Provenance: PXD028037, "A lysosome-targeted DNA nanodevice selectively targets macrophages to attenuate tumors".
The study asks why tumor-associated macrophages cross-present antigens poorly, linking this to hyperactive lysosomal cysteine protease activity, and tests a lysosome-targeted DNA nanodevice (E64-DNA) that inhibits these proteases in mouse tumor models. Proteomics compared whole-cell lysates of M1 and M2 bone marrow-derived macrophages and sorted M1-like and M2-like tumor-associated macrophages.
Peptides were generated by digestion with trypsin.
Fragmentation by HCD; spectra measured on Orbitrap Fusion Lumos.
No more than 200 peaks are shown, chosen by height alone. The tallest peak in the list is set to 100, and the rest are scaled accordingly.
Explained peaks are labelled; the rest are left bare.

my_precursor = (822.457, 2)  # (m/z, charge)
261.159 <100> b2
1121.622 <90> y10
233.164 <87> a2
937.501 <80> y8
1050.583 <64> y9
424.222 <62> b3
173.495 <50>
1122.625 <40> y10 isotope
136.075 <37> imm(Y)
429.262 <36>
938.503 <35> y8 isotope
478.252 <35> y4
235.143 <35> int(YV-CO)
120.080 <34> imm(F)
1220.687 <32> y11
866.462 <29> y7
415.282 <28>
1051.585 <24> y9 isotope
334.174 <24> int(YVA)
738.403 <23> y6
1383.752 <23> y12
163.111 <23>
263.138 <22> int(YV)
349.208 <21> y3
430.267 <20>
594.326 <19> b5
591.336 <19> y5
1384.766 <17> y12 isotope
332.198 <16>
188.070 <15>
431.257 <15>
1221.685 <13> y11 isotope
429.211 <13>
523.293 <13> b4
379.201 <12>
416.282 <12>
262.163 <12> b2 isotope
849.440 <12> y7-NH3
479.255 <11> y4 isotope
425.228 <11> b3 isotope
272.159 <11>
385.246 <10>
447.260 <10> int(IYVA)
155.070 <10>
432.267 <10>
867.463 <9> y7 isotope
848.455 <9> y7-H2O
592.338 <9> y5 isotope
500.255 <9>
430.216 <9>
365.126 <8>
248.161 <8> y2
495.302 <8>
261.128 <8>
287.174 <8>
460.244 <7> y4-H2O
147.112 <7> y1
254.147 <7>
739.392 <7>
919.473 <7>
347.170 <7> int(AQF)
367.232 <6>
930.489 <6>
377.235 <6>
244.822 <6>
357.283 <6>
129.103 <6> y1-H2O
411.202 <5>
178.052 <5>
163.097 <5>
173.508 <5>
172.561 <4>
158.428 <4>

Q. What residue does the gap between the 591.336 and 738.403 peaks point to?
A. A difference of 147.067 is observed; it matches phenylalanine (F), residue mass 147.068.

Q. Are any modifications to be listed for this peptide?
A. Nope.

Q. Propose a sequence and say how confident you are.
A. FIYVAIAQFIETTK (prob. 99%)

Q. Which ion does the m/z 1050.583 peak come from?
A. What appears at m/z 1050.583 is y9, namely the last 9 residues (IAQFIETTK), charge 1+.

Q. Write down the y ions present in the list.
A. y1, y2, y3, y4, y5, y6, y7, y8, y9, y10, y11 and y12.

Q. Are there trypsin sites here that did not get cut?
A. No, none.